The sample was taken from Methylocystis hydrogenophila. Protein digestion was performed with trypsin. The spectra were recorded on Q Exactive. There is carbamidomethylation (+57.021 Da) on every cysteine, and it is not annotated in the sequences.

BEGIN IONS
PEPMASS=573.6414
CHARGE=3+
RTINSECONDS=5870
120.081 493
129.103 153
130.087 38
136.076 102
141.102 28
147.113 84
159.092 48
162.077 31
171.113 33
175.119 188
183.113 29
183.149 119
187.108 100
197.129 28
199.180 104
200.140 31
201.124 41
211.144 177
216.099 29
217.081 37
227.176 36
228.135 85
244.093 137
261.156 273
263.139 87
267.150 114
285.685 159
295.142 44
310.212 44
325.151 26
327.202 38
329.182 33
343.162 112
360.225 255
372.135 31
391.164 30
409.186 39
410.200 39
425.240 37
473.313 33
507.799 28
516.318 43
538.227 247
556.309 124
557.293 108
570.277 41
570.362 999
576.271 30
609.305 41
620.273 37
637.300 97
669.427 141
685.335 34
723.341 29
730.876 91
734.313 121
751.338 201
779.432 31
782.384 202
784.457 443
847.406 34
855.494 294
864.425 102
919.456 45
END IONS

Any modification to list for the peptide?
None to report.

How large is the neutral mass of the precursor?
Applying (m/z − 1.00728) × 3 yields 1717.902 Da.

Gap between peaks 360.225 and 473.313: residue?
The residue mass of leucine or isoleucine (L/I) is 113.084, which matches the gap of 113.088.

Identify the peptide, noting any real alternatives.
FFNEVNIADVPLVGGK
Probability: 99%

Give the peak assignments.
F immonium (120.08); y1-H2O (129.10); y1-NH3 (130.09); y1 (147.11); int(PL-CO) (183.15); y2-NH3 (187.11); int(VP) (197.13); int(NI-CO) (200.14); int(PL) (211.14); int(NE-CO) (216.10); int(NI) (228.14); int(NE) (244.09); y3 (261.16); a2 (267.15); y6++ (285.69); b2 (295.14); int(VPL) (310.21); int(NEV-H2O) (325.15); int(VNI) (327.20); int(NEV) (343.16); y4 (360.23); int(FNE) (391.16); b3 (409.19); int(DVPL) (425.24); y5 (473.31); b4 (538.23); y6 (570.36); a5 (609.31); b5-NH3 (620.27); b5 (637.30); y7 (669.43); b6-NH3 (734.31); b6 (751.34); y8 (784.46); b7-NH3 (847.41); y9 (855.49); b7 (864.43)

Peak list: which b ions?
b2, b3, b4, b5, b6 and b7.